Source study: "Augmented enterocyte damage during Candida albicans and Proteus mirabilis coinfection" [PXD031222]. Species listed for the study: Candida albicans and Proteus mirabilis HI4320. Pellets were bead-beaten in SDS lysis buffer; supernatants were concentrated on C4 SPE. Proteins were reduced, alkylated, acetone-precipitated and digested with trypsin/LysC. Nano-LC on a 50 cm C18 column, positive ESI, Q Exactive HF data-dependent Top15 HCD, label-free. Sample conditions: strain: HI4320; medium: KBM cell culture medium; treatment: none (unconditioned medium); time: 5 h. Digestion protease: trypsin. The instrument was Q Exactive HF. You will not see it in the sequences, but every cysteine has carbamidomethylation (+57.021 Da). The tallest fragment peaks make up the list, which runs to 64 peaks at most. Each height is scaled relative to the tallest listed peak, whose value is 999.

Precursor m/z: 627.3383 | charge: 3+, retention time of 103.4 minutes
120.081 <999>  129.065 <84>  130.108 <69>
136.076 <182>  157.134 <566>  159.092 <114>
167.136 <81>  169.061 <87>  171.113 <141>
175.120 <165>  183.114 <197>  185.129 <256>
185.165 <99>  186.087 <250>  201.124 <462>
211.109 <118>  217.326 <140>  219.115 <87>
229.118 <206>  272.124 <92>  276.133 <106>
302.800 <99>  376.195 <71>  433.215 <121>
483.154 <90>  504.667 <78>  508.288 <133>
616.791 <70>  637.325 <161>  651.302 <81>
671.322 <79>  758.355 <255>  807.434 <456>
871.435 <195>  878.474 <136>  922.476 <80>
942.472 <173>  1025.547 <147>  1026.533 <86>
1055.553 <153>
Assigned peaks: 175.120 [y1], 376.195 [y3], 433.215 [y4], 671.322 [y6], 758.355 [y7], 871.435 [y8], 942.472 [y9], 1055.553 [y10], 185.129 [b2], 807.434 [b9-H2O], 157.134 [a2], 272.124 [int(GDV)]
Possible identities: {"ALGQAGDVLLAISTHGNSR": "99%"}
Mods: none
Molecular formula: C79H134N26O27
Precursor mass error: +1.0 ppm
Explained intensity: 36%
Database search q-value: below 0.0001
Protein: DnaA initiator-associating protein (diaA, B4EXP0)
Protein positions: 105-123
Order taken from the database: A1-L2, G3-L9, T14-H15, N17-S18
Likely co-fragmented peptide: EVFAGLEVAYR [z=2] - 229.118 [b2], 508.288 [y4], 637.325 [y5], 878.474 [y8], 1025.547 [y9]